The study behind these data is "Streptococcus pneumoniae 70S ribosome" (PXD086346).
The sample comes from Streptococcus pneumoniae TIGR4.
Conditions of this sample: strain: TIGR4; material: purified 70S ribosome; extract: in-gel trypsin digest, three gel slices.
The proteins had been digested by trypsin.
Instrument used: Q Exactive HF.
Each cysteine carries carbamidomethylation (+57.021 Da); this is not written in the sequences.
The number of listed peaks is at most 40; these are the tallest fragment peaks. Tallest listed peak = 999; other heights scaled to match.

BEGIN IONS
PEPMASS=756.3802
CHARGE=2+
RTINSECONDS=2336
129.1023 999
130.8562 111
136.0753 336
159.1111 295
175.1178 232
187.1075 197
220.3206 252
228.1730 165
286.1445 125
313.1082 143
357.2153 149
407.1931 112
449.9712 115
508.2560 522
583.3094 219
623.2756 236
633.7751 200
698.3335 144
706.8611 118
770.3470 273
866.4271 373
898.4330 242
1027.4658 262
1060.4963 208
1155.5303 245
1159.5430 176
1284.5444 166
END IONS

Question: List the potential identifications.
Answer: VKEQEKFDTMTR, 98%

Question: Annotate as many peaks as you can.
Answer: 175.12 -> y1 | 508.26 -> y4 | 623.28 -> y5 | 770.35 -> y6 | 898.43 -> y7 | 1027.47 -> y8 | 1155.53 -> y9 | 228.17 -> b2 | 357.22 -> b3 | 698.33 -> y11-NH3++

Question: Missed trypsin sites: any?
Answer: 2, namely after K2 and K6.

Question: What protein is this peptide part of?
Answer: DEAD-box ATP-dependent RNA helicase CshA (cshA, P0A4D7), residues 221 to 232.